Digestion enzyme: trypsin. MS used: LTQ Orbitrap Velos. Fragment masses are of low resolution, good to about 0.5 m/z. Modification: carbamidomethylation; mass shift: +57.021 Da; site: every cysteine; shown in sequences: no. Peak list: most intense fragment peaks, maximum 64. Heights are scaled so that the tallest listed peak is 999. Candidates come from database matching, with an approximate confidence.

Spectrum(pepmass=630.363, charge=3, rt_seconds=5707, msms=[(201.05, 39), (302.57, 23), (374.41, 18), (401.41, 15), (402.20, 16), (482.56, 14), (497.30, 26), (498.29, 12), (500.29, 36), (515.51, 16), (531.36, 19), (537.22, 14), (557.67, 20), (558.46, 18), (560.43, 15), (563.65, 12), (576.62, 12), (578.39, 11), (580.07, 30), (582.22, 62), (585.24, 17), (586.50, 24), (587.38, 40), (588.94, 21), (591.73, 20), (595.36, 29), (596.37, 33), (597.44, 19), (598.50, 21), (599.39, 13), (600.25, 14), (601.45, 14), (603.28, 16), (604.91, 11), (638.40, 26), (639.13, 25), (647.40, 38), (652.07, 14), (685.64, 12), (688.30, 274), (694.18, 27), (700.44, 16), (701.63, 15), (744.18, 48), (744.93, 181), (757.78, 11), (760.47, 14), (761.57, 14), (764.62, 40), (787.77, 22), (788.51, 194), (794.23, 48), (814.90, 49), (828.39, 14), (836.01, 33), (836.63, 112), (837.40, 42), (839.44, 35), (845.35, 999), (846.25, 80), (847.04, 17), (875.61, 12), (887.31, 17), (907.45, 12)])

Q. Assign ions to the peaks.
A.
y5 587.38
y9 2+ 500.29
y11 2+ 638.40
y12 2+ 688.30
y13 2+ 744.93
y15 2+ 845.35
b2 201.05
b5-H2O 497.30
b6-H2O 596.37

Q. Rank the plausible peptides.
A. SLNSLVLYGNKITELPK [99%]

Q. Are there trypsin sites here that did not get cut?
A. 1, after K11.